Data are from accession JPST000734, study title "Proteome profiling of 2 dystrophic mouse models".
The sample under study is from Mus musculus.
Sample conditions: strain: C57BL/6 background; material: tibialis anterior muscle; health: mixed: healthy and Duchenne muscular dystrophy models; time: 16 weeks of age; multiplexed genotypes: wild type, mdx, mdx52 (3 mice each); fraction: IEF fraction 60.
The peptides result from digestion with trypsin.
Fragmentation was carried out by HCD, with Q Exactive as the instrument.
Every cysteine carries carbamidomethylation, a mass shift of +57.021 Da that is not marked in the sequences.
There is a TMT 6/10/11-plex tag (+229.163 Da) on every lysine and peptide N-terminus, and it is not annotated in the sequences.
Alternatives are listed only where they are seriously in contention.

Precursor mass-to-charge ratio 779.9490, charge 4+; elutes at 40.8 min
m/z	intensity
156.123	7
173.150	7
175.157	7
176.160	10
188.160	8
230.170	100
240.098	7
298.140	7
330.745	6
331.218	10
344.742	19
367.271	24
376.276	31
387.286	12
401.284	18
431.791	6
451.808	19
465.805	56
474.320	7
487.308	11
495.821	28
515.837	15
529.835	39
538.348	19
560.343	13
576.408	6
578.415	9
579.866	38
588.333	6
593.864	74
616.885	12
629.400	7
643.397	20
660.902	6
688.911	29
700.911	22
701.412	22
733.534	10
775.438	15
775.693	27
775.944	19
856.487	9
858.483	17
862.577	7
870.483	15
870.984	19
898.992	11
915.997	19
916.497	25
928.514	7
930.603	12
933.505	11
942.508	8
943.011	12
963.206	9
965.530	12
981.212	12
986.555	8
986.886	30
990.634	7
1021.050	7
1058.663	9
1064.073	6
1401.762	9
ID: none found